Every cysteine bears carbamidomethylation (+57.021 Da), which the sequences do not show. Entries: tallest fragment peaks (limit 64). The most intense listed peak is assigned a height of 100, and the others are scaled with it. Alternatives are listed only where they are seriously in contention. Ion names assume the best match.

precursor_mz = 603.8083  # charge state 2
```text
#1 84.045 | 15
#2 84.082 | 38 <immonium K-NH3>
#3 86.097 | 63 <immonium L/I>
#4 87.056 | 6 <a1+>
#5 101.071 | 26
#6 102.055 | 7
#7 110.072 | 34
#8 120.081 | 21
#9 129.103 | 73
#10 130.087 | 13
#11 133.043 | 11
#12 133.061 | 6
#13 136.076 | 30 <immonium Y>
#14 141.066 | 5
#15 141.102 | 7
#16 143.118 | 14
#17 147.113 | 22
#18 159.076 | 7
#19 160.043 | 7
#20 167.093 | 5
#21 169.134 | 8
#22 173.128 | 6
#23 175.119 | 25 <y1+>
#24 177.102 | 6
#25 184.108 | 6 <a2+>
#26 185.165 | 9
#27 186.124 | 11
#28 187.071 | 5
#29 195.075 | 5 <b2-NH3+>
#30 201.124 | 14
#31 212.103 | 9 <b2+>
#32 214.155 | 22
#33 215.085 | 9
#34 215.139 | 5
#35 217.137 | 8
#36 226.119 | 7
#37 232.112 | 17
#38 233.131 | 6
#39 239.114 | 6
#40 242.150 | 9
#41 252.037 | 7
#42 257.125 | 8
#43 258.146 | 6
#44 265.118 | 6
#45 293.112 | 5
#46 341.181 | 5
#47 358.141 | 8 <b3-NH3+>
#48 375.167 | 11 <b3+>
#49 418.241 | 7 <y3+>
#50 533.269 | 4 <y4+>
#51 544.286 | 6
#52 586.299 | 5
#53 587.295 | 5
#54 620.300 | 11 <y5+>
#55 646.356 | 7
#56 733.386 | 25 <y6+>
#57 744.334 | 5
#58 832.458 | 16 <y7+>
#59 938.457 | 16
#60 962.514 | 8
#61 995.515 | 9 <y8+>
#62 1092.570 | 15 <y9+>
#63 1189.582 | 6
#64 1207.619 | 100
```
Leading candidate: NPYVLSDKDR [0.99]
PTMs: none
Theoretical neutral mass: 1205.6041 Da
Precursor mass error: -1.7 ppm
Bonds covered: 8 of 9
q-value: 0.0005
Neutral mass: 1205.602 Da
Order not shown by the fragments: K8-D9

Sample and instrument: The sample derives from Mus musculus. The sample: strain: NOD; material: pancreatic islets. Enzyme: trypsin. Instrument used: timsTOF. Fragment peaks have been charge-reduced to 1+ wherever their charge could be determined.